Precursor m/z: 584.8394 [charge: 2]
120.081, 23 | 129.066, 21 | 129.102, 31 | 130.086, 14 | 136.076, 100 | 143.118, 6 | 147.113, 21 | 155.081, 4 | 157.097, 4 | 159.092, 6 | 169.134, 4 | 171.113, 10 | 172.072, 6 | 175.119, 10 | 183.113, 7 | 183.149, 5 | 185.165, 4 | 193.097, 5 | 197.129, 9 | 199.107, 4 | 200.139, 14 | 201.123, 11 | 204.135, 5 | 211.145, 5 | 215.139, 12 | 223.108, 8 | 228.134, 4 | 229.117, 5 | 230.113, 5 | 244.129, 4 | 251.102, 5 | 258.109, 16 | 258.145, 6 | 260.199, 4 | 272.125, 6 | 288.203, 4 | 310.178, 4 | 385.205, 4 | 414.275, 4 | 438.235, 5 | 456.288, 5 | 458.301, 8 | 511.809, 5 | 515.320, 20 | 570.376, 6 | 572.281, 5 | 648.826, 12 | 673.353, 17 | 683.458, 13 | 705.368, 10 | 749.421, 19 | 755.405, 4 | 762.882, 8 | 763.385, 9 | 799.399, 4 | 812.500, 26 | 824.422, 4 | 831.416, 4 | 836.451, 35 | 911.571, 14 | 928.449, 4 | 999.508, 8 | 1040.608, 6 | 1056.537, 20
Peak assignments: {"147.113": "y1", "204.135": "y2", "414.275": "y4", "570.376": "y5", "683.458": "y6", "812.500": "y7", "911.571": "y8", "456.288": "y8^2+", "1040.608": "y9", "129.066": "b2", "258.109": "b3", "755.405": "b7", "129.102": "y1-18", "130.086": "y1-17", "511.809": "y9-18^2+", "230.113": "a3"}
Peptide: GAEVELRPLGK - secure, 99%
Modifications: none | Molecular formula: C51H89N15O16 | Precursor error: +2.6 ppm | Bonds covered: 8 of 10 | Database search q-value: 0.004 | Residues the ladder does not order: G1-A2, P8-L9

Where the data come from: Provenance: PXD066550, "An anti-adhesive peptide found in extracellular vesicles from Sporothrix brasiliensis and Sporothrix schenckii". The sample was sourced from Sporothrix sp. The protease used was trypsin. The fragmentation method was HCD, and the measurements were made on Orbitrap Exploris 480.